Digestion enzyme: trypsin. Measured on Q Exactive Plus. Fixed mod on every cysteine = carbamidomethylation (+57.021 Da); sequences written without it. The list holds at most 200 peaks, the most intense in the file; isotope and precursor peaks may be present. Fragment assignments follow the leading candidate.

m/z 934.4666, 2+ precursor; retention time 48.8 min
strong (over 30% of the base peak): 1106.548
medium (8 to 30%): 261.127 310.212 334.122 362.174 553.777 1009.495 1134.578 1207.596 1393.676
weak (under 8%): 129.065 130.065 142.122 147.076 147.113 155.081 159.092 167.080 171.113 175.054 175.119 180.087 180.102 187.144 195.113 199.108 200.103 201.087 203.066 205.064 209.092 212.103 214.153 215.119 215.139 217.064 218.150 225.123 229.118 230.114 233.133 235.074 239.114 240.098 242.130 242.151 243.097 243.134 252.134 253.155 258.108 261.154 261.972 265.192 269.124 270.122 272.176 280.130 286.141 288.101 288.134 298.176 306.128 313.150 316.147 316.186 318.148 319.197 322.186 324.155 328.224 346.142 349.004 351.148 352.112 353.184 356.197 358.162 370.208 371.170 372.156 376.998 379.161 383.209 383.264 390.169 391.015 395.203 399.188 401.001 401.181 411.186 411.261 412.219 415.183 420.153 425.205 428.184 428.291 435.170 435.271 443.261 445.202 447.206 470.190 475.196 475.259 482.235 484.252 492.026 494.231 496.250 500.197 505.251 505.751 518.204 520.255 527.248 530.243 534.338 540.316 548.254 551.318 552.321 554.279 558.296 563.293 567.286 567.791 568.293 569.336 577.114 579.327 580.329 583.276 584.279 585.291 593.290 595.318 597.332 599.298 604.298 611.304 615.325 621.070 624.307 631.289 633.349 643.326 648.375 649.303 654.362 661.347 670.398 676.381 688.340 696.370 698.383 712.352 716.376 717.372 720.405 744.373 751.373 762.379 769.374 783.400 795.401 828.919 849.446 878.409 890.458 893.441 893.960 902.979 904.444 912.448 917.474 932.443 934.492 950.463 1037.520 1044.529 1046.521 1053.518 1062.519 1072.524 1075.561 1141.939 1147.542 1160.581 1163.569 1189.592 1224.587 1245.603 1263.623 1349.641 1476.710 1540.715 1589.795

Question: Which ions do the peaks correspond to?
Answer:
159.092  imm(W)
171.113  internal TP-CO
175.119  y_1
187.144  a_2
195.113  internal PP
199.108  internal TP
215.139  b_2
233.133  internal IM[+15.9949]-CO
261.127  internal IM[+15.9949]
270.122  internal WT-H2O
288.134  internal WT
306.128  internal M[+15.9949]W-CO
310.212  b_3-H2O
324.155  internal PPE
328.224  b_3
334.122  internal M[+15.9949]W
362.174  internal TIM[+15.9949]
395.203  y_3
411.186  internal PPES
411.261  b_4-CH4SO
415.183  internal PEST
425.205  internal TPPE
435.170  internal M[+15.9949]WT
447.206  internal IM[+15.9949]W
475.259  b_4
496.250  y_4
505.251  y_9^2
505.751  y_9^2+i
548.254  internal TIM[+15.9949]W
553.777  y_10^2
554.279  y_10^2+i
595.318  y_5
604.298  y_11^2
611.304  internal PPESTV
643.326  b_5-H2O
688.340  y_12-H2O^2
696.370  y_6
698.383  b_6-CH4SO
744.373  b_6-H2O
762.379  b_6
783.400  y_7
912.448  y_8
1009.495  y_9
1106.548  y_10
1189.592  y_11-H2O
1207.596  y_11
1393.676  y_12
1476.710  y_13-CH4SO
1540.715  y_13
1589.795  y_14-CH4SO

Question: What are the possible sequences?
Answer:
- ITIM[+15.9949]WTPPESTVTGYR (confidence 0.99)

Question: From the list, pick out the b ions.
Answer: b2, b3, b4 and b6.